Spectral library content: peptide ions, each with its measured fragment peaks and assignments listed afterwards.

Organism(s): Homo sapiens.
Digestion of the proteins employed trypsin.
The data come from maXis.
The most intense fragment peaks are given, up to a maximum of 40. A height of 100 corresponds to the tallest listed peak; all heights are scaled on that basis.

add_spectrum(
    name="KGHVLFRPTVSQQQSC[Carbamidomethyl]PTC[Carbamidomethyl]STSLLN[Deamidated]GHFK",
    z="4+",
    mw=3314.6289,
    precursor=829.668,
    peaks={359.131: 6, 488.260: (19, "y(4)"), 559.302: 11, 603.289: (61, "y(5)"), 716.371: (36, "y(6)"), 818.399: 8, 916.487: (38, "y(8)"), 1017.534: (25, "y(9)"), 1104.570: (34, "y(10)"), 1107.593: 10, 1135.658: (9, "b(10)"), 1264.605: (24, "y(11)"), 1350.765: (18, "b(12)"), 1365.646: (6, "y(12)"), 1367.764: 23, 1462.705: (50, "y(13)"), 1464.708: 7, 1478.814: (28, "b(13)"), 1590.846: 12, 1606.887: (52, "b(14)"), 1640.813: 11, 1649.270: 25, 1657.321: 6, 1657.781: 12, 1661.816: 12, 1675.905: (13, "b(15)-H2O"), 1693.920: (57, "b(15)"), 1744.900: 9, 1762.933: 11, 1835.913: (31, "b(16)-H2O"), 1853.945: (91, "b(16)"), 2006.036: 10, 2035.024: (13, "b(18)-NH3"), 2052.023: (37, "b(18)"), 2299.101: (13, "b(20)"), 2400.165: (10, "b(21)"), 2433.191: 9, 2469.192: (31, "b(22)-H2O"), 2601.244: 11, 3316.688: 100}
)
Confidence in the match: confident, 99%

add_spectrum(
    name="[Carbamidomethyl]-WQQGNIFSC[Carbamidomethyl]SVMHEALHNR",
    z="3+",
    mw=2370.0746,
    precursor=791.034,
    peaks={344.174: (6, "a(2)"), 372.171: (9, "b(2)"), 400.260: 17, 426.215: (7, "y(3)"), 438.725: (7, "y(7)++"), 466.168: 7, 500.230: (12, "b(3)"), 504.748: 6, 610.344: (6, "y(5)"), 671.287: (11, "b(5)"), 739.376: (10, "y(6)"), 767.023: 9, 784.359: (9, "b(6)"), 919.428: 8, 936.437: (35, "y(16)++"), 936.950: 10, 954.491: 9, 1007.486: (7, "y(8)"), 1056.981: 7, 1064.501: (12, "y(18)++"), 1464.682: 8, 1588.749: 9, 1700.793: (6, "y(14)"), 1882.874: 7, 1954.893: 8, 1971.029: 6, 1982.923: (32, "y(17)-NH3"), 1999.933: (100, "y(17)"), 2110.948: (32, "y(18)-NH3"), 2112.970: 16, 2128.998: 18, 2155.897: 10, 2178.959: (6, "b(18)-H2O"), 2198.017: 6, 2279.999: 27, 2342.983: 12, 2367.168: 19, 2371.092: (88, "prec"), 2460.067: 7, 2526.069: 6}
)
Confidence in the match: probable, 85%